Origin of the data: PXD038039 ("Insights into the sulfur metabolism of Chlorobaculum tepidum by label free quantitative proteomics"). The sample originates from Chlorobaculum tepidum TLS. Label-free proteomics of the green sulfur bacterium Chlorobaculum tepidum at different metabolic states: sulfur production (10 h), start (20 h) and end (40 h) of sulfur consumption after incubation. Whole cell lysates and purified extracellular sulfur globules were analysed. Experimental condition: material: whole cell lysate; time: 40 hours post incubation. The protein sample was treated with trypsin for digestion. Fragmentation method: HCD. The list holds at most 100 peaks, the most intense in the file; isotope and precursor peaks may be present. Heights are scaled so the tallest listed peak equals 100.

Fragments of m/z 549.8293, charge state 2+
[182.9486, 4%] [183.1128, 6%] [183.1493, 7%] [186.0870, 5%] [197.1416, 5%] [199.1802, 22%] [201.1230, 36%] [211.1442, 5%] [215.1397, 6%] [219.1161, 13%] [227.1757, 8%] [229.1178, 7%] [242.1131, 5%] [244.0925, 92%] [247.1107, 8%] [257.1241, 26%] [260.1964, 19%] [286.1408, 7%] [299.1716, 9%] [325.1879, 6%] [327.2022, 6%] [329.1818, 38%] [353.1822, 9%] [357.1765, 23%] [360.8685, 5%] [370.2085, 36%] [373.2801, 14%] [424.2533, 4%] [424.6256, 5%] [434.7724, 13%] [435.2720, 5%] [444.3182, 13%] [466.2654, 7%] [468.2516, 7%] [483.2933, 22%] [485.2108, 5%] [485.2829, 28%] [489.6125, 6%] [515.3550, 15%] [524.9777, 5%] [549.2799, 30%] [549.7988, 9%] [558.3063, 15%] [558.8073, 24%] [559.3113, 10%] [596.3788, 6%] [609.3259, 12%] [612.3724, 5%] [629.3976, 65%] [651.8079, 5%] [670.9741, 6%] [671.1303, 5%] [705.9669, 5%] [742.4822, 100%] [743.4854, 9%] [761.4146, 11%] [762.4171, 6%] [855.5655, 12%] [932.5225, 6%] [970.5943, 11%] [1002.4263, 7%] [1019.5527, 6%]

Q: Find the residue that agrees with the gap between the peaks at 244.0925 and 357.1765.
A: Subtraction gives 113.0840, which matches the residue mass of leucine or isoleucine (L/I) (113.0841).

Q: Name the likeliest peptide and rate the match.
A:
* AGDIINAAILK | 99%

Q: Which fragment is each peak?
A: 260.1964 -> y2+ | 373.2801 -> y3+ | 444.3182 -> y4+ | 515.3550 -> y5+ | 629.3976 -> y6+ | 742.4822 -> y7+ | 855.5655 -> y8+ | 970.5943 -> y9+ | 244.0925 -> b3+ | 357.1765 -> b4+ | 612.3724 -> y6-NH3+ | 329.1818 -> a4+ | 186.0870 -> int. NA | 199.1802 -> int. II-CO | 201.1230 -> int. DI-CO | 227.1757 -> int. II | 229.1178 -> int. DI | 257.1241 -> int. NAA | 286.1408 -> int. GDI | 299.1716 -> int. INA | 370.2085 -> int. INAA | 743.4854 -> y7+ iso1

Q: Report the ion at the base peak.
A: You are looking at y7+ at m/z 742.4822, which corresponds to the last 7 residues (INAAILK), charge 1+.

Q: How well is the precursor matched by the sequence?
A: The error is -0.4 ppm relative to the theoretical m/z of 549.8295.

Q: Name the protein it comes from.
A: DUF3298 domain-containing protein (CT1080, Q8KDH0), residues 61 to 71.

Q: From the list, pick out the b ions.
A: b3 and b4.